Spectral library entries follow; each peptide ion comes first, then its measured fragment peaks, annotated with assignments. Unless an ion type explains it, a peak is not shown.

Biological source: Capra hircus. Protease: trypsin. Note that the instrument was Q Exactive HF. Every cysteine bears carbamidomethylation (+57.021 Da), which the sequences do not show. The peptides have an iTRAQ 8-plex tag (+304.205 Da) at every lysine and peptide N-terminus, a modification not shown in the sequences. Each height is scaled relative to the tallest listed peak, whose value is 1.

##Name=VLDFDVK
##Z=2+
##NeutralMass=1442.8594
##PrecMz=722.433
ProductMz|INTENSITY|Annotation
305.209|0.46|cleaved tag
376.282|0.23|a1
404.277|1.00|b1
451.315|0.52|y1
517.360|0.18|b2
550.383|0.35|y2
632.386|0.54|b3
812.478|0.14|y4
894.485|0.42|b5
1040.585|0.10|y6
P(correct): 99%

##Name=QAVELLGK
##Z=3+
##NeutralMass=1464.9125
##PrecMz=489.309
ProductMz|INTENSITY|Annotation
102.055|0.14|E immonium
305.209|0.21|cleaved tag
433.267|0.53|b1
451.317|0.14|y1
476.310|0.08|a2
504.304|0.59|b2
508.336|1.00|y2
603.371|0.28|b3
621.418|0.13|y3
704.419|0.07|a4
732.416|0.62|b4
845.502|0.10|b5
P(correct): 99%

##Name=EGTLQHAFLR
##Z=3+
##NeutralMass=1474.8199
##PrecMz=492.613
ProductMz|INTENSITY|Annotation
101.071|0.23|Q immonium
102.055|0.05|E immonium
110.071|1.00|H immonium
158.093|0.09|y1-NH3
175.119|0.36|y1
181.108|0.08|int. HA-CO
209.104|0.15|int. HA
219.113|0.08|int. AF
271.177|0.13|y2-NH3
288.204|0.06|y2
322.187|0.12|y5++
356.173|0.06|int. HAF
418.244|0.06|y3-NH3
434.251|0.28|b1
435.271|0.19|y3
506.309|0.56|y4
574.309|0.28|b3-H2O
592.321|0.33|b3
643.367|0.36|y5
705.403|0.12|b4
754.400|0.13|y6-NH3
771.428|0.12|y6
833.467|0.10|b5
P(correct): 99%

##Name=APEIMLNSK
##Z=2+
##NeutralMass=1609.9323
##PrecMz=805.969
ProductMz|INTENSITY|Annotation
199.108|0.05|int. PE-CO
227.102|0.20|int. PE
340.187|0.20|int. PEI
348.251|0.13|a1
376.246|1.00|b1
451.314|0.14|y1
471.227|0.08|int. PEIM
538.346|0.16|y2
602.342|0.15|b3
652.390|0.14|y3
687.432|0.04|a4
715.425|0.10|b4
765.474|0.10|y4
846.466|0.09|b5
896.514|0.10|y5
1009.601|0.04|y6
1235.694|0.16|y8
P(correct): 99%

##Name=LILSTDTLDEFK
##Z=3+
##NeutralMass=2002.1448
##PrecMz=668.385
ProductMz|INTENSITY|Annotation
102.056|0.13|E immonium
171.076|0.14|int. ST-H2O
189.086|0.07|int. ST
199.072|0.08|int. TD-H2O
217.082|0.21|int. TD
245.078|0.09|int. DE
305.209|0.23|cleaved tag
390.294|0.08|a1
418.293|1.00|b1
451.314|0.70|y1
503.387|0.07|a2
531.377|0.82|b2
598.382|0.34|y2
644.460|0.49|b3
713.477|0.12|b4-H2O
727.422|0.08|y3
731.497|0.12|b4
842.454|0.18|y4
947.572|0.22|b6
1030.596|0.14|b7-H2O
1048.625|0.11|b7
P(correct): 99%